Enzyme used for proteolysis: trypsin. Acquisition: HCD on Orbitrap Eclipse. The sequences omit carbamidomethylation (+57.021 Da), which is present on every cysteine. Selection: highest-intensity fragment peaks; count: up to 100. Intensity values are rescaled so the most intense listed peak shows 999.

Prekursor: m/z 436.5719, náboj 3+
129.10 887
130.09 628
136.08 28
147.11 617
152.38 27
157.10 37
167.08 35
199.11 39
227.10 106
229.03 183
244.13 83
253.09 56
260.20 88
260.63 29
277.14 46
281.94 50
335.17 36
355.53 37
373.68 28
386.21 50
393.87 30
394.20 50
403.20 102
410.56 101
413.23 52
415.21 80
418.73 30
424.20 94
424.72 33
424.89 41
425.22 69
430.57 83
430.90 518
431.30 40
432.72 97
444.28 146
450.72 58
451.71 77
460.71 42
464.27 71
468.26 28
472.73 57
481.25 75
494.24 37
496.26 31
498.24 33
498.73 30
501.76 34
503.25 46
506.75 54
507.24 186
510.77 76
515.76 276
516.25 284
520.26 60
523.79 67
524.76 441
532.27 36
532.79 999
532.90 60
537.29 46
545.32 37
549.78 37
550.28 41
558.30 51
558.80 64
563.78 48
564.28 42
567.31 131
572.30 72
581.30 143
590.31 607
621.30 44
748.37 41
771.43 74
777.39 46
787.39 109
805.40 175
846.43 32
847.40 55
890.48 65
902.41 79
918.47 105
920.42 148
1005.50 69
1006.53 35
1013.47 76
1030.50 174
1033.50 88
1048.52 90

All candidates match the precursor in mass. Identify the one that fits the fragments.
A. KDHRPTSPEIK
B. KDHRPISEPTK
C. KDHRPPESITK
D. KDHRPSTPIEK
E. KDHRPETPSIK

Answer: E
b and y ions matched: 12 for A, 9 for B, 9 for C, 9 for D and 16 for E.

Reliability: 99%
Peak assignments: 129.10 -> y1-H2O; 130.09 -> y1-NH3; 147.11 -> y1; 199.11 -> int. TP; 227.10 -> b2-NH3; 244.13 -> b2; 253.09 -> int. DH; 260.20 -> y2; 260.63 -> b4-NH3²⁺; 355.53 -> y9³⁺; 373.68 -> b6-NH3²⁺; 386.21 -> y7²⁺; 393.87 -> y10³⁺; 424.20 -> b7-NH3²⁺; 430.57 -> parent-H2O³⁺; 430.90 -> parent-NH3³⁺; 432.72 -> b7²⁺; 444.28 -> y4; 464.27 -> y8²⁺; 472.73 -> b8-NH3²⁺; 481.25 -> b8²⁺; 515.76 -> b9-H2O²⁺; 516.25 -> b9-NH3²⁺; 520.26 -> b4-NH3; 523.79 -> y9-H2O²⁺; 524.76 -> b9²⁺; 532.79 -> y9²⁺; 537.29 -> b4; 545.32 -> y5; 572.30 -> b10-H2O²⁺; 581.30 -> b10²⁺; 590.31 -> y10²⁺; 771.43 -> y7; 847.40 -> b7-NH3; 1030.50 -> b9-H2O; 1048.52 -> b9